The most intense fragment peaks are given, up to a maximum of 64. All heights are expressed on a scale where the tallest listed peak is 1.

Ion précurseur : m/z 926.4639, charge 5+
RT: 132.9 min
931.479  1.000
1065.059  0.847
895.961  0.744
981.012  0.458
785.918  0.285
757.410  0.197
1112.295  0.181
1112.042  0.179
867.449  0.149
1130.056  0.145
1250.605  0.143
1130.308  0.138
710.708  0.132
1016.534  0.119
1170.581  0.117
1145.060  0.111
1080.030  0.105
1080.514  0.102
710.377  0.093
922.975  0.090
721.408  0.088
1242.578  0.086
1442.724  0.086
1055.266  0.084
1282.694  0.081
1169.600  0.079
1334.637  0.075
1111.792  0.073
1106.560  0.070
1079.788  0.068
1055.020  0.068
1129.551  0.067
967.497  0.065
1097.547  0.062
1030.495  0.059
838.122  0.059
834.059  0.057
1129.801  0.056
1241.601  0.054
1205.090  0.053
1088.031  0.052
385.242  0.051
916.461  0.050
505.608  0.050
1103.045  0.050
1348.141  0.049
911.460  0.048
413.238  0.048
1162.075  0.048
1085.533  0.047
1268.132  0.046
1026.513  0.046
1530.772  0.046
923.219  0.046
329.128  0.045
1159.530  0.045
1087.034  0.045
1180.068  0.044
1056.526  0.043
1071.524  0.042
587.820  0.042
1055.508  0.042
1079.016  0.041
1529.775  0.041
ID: IAEVDASVVREIC[+57.0215]SKYIYDQC[+57.0215]PAVAGYGPIEQLPDYNRIR
How sure: 90%
Calculated mass: 4627.2839 Da; Matched intensity: 72%; Source protein: Cytochrome b-c1 complex subunit 1, mitochondrial (UQCRC1, P31930); Taxon: Homo sapiens; Order taken from the database: I1-V4, D5-E11, K15-I17, Y18-D19, I30-E31, Q32-D35, Y36-R40
Matched peaks: 329.13 internal C[+57.0215]PA | 385.24 a4 | 413.24 b4 | 587.82 y9++ | 710.38 y19+++ | 710.71 y19+++ 13C | 721.41 y5 | 757.41 y12++ | 785.92 y13++ | 834.06 b21+++ | 867.45 y14++ | 895.96 y15++ | 916.46 y7-NH3 | 922.98 y16-NH3++ | 931.48 y16++ | 967.50 b17++ | 981.01 y17++ | 1016.53 y18++ | 1065.06 y19++ | 1071.52 b29+++ | 1097.55 b19-H2O++ | 1106.56 b19++ | 1145.06 y20++ | 1162.08 b20-NH3++ | 1169.60 b11 | 1170.58 b20++ | 1241.60 b21-H2O++ | 1250.61 b21++ | 1282.69 b12 | 1334.64 b23++ | 1348.14 y23++ | 1442.72 b13 | 1529.78 b14 | 1530.77 b14 13C

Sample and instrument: Species listed for the study: Homo sapiens and Mus musculus. Digested with trypsin. Mass spectrometer used: Q Exactive.